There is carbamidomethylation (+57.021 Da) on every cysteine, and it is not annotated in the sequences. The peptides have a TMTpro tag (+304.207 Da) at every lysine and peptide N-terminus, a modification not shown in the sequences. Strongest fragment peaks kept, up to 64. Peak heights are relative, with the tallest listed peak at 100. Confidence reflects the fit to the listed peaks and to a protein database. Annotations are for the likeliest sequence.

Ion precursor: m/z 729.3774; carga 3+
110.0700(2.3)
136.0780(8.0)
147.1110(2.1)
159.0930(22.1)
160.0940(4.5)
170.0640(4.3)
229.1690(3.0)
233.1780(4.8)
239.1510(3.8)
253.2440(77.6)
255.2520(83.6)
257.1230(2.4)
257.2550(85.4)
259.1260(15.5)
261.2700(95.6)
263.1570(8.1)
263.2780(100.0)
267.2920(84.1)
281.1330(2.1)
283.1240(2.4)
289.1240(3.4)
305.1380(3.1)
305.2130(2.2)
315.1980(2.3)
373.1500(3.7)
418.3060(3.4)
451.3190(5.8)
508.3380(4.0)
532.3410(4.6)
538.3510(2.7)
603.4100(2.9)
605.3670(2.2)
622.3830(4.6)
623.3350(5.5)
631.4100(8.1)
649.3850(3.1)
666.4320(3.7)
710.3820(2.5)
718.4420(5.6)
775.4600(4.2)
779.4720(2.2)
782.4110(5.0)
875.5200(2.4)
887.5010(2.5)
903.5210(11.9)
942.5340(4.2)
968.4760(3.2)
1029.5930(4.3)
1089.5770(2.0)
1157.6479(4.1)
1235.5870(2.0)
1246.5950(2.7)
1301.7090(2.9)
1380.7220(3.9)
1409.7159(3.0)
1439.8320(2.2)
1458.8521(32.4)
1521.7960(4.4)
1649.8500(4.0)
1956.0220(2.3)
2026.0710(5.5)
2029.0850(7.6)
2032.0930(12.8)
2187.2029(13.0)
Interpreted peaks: immonium W at 159.0930, b6 at 903.5210, b3 at 631.4100, y1 at 451.3190, b4 at 718.4420, y4 at 782.4110, y3 at 622.3830, b2 at 532.3410, b5 at 775.4600, y2 at 508.3380, y6 at 968.4760, a3 at 603.4100, a6 at 875.5200, whole tag at 305.2130
Suggested sequence: INVSGQWEGECNGK
ID confidence: very likely
Lower-ranked matches: nothing close
PTMs: only the fixed ones
Molecular formula: C81[13C]14H150N22[15N]4O30S
Calculated mass: 2185.1083 Da
Backbone bonds with an ion: 10 of 13
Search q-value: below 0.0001

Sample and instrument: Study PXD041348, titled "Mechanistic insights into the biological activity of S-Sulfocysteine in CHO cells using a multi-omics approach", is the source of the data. Sample: Cricetulus griseus. Digestion of the proteins employed trypsin. The experiment used timsTOF Pro as its mass spectrometer.